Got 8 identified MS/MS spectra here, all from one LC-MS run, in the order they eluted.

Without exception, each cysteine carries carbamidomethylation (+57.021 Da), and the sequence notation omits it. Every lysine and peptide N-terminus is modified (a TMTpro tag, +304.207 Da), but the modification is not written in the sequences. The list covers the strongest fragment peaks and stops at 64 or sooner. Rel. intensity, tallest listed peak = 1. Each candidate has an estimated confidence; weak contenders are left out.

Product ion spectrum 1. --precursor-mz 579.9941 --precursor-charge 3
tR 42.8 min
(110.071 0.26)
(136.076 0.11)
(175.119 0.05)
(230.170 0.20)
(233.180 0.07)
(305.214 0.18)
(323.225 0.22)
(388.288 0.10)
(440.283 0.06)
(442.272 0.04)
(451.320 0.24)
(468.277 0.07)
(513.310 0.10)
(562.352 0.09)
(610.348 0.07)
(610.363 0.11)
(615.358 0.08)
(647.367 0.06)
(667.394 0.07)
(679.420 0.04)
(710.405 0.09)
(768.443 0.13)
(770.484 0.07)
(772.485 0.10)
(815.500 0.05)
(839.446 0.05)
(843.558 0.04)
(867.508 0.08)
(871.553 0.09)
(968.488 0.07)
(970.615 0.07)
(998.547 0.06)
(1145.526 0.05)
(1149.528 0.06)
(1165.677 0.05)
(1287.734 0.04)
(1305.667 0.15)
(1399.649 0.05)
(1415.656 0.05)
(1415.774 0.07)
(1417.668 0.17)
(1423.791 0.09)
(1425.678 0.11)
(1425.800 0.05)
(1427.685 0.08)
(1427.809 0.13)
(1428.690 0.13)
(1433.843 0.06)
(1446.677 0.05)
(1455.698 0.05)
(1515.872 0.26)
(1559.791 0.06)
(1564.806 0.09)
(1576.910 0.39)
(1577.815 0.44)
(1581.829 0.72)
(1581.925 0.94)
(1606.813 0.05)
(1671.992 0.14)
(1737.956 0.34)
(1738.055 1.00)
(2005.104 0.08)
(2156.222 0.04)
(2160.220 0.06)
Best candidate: YLEEEYRK
Match confidence: good, 90%
Fragment annotation: 451.320 [y1] | 770.484 [y3] | 468.277 [b1] | 710.405 [b3] | 839.446 [b4] | 968.488 [b5] | 440.283 [a1] | 1737.956 [prec] | 136.076 [immonium Y] | 305.214 [intact tag]

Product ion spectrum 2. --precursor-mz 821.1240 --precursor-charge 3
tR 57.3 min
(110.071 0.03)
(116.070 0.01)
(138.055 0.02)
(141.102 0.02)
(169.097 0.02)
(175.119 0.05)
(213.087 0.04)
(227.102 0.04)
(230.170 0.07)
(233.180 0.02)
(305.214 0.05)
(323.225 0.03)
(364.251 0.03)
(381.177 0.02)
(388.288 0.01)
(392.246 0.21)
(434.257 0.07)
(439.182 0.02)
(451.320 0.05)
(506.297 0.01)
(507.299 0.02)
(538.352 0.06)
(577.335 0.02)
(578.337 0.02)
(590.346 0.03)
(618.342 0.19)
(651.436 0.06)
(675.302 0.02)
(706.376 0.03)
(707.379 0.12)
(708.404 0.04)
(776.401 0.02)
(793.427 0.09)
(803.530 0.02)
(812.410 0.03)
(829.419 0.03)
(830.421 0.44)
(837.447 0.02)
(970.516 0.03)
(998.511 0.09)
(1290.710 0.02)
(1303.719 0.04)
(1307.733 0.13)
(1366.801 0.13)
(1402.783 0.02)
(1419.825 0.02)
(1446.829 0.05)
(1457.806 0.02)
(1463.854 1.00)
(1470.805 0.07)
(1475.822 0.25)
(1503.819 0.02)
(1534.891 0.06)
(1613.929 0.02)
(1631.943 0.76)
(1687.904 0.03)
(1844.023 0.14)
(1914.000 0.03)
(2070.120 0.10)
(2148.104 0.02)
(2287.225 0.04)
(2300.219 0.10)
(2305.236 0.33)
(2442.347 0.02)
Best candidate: SPEPDPAPPKETLTFAR
Match confidence: firm, 99%
Fragment annotation: 175.119 [y1] | 708.404 [y6] | 837.447 [y7] | 1366.801 [y9] | 1463.854 [y10] | 1534.891 [y11] | 1631.943 [y12] | 1844.023 [y14] | 2070.120 [y16] | 392.246 [b1] | 618.342 [b3] | 830.421 [b5] | 998.511 [b7] | 1446.829 [y10-NH3] | 1613.929 [y12-H2O] | 812.410 [b5-H2O] | 364.251 [a1] | 590.346 [a3] | 970.516 [a7] | 141.102 [int. PA-CO] | 169.097 [int. PA] | 213.087 [int. PD] | 227.102 [int. PE] | 381.177 [int. PDPA] | 439.182 [int. PEPD] | 305.214 [intact tag]

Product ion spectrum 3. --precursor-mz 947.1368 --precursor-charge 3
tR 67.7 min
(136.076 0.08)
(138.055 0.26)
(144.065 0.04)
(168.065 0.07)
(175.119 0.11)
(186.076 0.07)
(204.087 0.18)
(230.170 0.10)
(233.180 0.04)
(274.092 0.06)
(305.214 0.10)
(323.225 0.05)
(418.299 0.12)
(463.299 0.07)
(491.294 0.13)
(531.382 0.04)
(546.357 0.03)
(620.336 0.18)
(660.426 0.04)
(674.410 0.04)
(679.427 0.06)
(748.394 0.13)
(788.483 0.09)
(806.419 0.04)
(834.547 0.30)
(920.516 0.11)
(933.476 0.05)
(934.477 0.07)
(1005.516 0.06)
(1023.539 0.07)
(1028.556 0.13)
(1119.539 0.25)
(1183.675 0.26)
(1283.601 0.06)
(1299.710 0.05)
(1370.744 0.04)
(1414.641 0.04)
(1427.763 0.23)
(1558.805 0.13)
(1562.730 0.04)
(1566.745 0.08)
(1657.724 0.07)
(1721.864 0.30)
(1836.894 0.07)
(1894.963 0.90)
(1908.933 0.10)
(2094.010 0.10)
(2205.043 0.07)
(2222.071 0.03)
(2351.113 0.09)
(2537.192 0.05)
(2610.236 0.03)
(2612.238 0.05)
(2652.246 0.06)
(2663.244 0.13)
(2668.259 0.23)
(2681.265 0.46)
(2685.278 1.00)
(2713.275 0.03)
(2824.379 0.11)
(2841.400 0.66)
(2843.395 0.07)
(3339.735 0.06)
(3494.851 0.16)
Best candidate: WEQGQADYMGADSFDNIKR
Match confidence: good, 90%
Fragment annotation: 175.119 [y1] | 834.547 [y4] | 1183.675 [y7] | 491.294 [b1] | 620.336 [b2] | 748.394 [b3] | 933.476 [b5] | 1119.539 [b7] | 463.299 [a1] | 136.076 [immonium Y] | 305.214 [intact tag]

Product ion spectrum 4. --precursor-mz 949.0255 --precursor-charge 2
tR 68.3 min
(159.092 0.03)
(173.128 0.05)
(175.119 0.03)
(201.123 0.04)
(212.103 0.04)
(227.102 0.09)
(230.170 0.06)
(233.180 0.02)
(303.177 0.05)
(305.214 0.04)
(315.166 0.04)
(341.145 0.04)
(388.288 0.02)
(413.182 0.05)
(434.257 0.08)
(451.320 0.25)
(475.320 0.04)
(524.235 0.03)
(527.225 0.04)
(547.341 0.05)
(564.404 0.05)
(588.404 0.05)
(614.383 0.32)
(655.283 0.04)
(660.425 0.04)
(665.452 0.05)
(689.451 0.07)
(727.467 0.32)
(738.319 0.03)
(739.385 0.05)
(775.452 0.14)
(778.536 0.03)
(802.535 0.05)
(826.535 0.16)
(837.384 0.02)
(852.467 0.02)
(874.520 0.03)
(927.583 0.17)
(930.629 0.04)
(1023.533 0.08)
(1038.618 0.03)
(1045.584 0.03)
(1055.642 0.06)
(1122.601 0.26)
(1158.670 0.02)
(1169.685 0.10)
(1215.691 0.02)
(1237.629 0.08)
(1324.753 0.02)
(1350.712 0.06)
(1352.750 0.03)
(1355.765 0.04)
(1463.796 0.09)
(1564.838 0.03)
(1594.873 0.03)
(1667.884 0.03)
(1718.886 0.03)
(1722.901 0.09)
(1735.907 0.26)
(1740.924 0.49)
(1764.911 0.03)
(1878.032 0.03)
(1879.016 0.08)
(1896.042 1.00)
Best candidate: ELLDVGNIGHLEQR
Match confidence: firm, 99%
Fragment annotation: 175.119 [y1] | 303.177 [y2] | 739.385 [y6] | 852.467 [y7] | 1023.533 [y9] | 1122.601 [y10] | 1237.629 [y11] | 1350.712 [y12] | 1463.796 [y13] | 434.257 [b1] | 547.341 [b2] | 660.425 [b3] | 775.452 [b4] | 874.520 [b5] | 1045.584 [b7] | 1158.670 [b8] | 1215.691 [b9] | 1352.750 [b10] | 1594.873 [b12] | 1324.753 [a10] | 305.214 [intact tag]

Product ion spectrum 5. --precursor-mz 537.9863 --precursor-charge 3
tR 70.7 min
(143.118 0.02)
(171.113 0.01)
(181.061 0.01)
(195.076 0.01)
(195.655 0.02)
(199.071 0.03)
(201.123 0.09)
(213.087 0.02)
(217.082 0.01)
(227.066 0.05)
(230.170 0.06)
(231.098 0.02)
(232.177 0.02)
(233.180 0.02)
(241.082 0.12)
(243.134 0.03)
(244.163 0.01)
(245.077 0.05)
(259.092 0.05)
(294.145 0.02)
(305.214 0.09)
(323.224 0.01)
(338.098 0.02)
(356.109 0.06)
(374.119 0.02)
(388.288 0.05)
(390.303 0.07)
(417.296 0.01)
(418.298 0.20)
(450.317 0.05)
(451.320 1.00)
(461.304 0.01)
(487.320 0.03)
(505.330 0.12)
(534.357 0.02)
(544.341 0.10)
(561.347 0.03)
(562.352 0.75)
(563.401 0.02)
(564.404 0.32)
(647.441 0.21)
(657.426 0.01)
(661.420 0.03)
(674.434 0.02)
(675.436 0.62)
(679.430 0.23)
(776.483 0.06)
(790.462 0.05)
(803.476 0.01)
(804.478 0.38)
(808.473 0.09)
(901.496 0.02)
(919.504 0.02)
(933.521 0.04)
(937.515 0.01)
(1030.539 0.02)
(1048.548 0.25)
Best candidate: ISGLEEDLK
Match confidence: firm, 99%
Fragment annotation: 451.320 [y1] | 564.404 [y2] | 679.430 [y3] | 808.473 [y4] | 937.515 [y5] | 418.298 [b1] | 505.330 [b2] | 562.352 [b3] | 675.436 [b4] | 804.478 [b5] | 933.521 [b6] | 1048.548 [b7] | 661.420 [y3-H2O] | 790.462 [y4-H2O] | 919.504 [y5-H2O] | 487.320 [b2-H2O] | 544.341 [b3-H2O] | 657.426 [b4-H2O] | 1030.539 [b7-H2O] | 390.303 [a1] | 534.357 [a3] | 647.441 [a4] | 776.483 [a5] | 143.118 [int. GL-CO] | 171.113 [int. GL] | 217.082 [int. ED-CO] | 227.066 [int. ED-H2O] | 231.098 [int. EE-CO] | 241.082 [int. EE-H2O] | 243.134 [int. LE] | 245.077 [int. ED] | 259.092 [int. EE] | 356.109 [int. EED-H2O] | 374.119 [int. EED] | 305.214 [intact tag]

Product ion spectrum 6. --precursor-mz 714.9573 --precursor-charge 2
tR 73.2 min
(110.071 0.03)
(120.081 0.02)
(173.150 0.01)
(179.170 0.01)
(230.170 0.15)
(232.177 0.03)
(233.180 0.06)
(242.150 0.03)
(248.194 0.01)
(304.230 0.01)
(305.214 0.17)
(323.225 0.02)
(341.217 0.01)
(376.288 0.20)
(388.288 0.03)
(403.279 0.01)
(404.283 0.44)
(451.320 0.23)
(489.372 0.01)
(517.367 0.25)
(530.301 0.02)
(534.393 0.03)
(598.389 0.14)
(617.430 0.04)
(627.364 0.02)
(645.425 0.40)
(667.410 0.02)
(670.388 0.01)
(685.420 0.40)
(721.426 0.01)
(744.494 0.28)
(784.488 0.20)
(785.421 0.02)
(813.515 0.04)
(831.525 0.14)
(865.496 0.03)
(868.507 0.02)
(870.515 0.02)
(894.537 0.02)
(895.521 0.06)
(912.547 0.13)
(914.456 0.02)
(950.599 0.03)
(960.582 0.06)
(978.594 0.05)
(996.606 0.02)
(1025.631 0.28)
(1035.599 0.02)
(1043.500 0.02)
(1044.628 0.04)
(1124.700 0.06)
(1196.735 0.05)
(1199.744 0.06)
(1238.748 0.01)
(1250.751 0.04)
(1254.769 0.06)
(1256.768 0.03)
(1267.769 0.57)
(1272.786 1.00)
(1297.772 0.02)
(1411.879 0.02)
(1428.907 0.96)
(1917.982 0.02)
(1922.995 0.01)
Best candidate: VLQVSFK
Match confidence: firm, 99%
Fragment annotation: 451.320 [y1] | 598.389 [y2] | 685.420 [y3] | 784.488 [y4] | 912.547 [y5] | 1025.631 [y6] | 404.283 [b1] | 517.367 [b2] | 645.425 [b3] | 744.494 [b4] | 831.525 [b5] | 978.594 [b6] | 667.410 [y3-H2O] | 894.537 [y5-H2O] | 895.521 [y5-NH3] | 813.515 [b5-H2O] | 960.582 [b6-H2O] | 376.288 [a1] | 489.372 [a2] | 617.430 [a3] | 950.599 [a6] | 1428.907 [prec] | 242.150 [int. LQ] | 341.217 [int. LQV] | 120.081 [immonium F] | 305.214 [intact tag]

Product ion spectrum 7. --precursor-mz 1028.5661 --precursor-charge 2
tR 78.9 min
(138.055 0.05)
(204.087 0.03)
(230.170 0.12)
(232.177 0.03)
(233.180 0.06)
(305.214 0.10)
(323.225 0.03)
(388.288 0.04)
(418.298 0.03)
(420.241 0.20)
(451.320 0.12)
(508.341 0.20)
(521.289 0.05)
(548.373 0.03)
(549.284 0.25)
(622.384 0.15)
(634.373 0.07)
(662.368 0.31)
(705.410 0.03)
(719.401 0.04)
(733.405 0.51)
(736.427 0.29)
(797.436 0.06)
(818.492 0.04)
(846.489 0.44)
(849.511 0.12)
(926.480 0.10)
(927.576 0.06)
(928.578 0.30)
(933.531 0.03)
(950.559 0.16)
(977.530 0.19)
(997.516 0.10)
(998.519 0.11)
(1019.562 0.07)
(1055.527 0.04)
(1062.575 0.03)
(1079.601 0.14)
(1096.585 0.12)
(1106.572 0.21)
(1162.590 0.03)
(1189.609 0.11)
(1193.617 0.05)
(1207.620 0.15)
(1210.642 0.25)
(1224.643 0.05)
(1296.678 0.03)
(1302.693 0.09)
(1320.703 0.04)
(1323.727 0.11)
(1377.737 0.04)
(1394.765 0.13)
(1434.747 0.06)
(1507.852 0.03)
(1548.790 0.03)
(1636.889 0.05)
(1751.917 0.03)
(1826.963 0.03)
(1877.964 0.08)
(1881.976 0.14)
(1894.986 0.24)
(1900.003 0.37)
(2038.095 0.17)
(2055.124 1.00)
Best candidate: DEIAIMETINNGK
Match confidence: firm, 99%
Fragment annotation: 451.320 [y1] | 508.341 [y2] | 622.384 [y3] | 736.427 [y4] | 849.511 [y5] | 950.559 [y6] | 1079.601 [y7] | 1210.642 [y8] | 1323.727 [y9] | 1394.765 [y10] | 1507.852 [y11] | 1636.889 [y12] | 420.241 [b1] | 549.284 [b2] | 662.368 [b3] | 733.405 [b4] | 846.489 [b5] | 977.530 [b6] | 1106.572 [b7] | 1207.620 [b8] | 1320.703 [b9] | 1434.747 [b10] | 1548.790 [b11] | 719.401 [y4-NH3] | 933.531 [y6-NH3] | 1062.575 [y7-NH3] | 1193.617 [y8-NH3] | 1377.737 [y10-NH3] | 1189.609 [b8-H2O] | 1302.693 [b9-H2O] | 521.289 [a2] | 634.373 [a3] | 705.410 [a4] | 818.492 [a5] | 1019.562 [prec-H2O²⁺] | 305.214 [intact tag]

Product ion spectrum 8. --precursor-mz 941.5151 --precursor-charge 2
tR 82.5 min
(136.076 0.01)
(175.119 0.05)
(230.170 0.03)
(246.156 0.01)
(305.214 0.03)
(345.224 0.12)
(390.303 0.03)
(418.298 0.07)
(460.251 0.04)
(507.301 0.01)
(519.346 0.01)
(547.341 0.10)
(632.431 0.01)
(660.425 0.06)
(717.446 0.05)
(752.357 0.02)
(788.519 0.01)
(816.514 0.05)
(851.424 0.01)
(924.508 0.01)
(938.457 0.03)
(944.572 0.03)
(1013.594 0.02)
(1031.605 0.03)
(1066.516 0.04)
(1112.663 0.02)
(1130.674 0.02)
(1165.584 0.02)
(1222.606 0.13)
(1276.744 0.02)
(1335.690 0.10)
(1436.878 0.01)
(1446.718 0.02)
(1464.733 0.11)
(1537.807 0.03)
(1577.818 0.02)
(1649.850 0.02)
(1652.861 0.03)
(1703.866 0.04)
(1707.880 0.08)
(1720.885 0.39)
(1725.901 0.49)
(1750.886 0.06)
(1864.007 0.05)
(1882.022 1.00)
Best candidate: LEIGVQSVYEDVAR
Match confidence: firm, 99%
Fragment annotation: 175.119 [y1] | 246.156 [y2] | 345.224 [y3] | 460.251 [y4] | 752.357 [y6] | 851.424 [y7] | 938.457 [y8] | 1066.516 [y9] | 1165.584 [y10] | 1222.606 [y11] | 1335.690 [y12] | 1464.733 [y13] | 418.298 [b1] | 547.341 [b2] | 660.425 [b3] | 717.446 [b4] | 816.514 [b5] | 944.572 [b6] | 1031.605 [b7] | 1130.674 [b8] | 1537.807 [b11] | 1446.718 [y13-H2O] | 1013.594 [b7-H2O] | 1112.663 [b8-H2O] | 390.303 [a1] | 519.346 [a2] | 632.431 [a3] | 788.519 [a5] | 1882.022 [prec] | 136.076 [immonium Y] | 305.214 [intact tag]

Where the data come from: The origin of the sample is Rattus norvegicus. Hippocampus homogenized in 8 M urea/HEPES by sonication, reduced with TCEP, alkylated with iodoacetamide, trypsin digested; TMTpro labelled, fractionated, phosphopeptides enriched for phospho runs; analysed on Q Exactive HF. Sample details: material: hippocampus; time: young adult (8 weeks old at start); tmt mix: ethanol gavage and water gavage rats; fraction: 22. Digestion was done with trypsin. The instrument used was Q Exactive HF.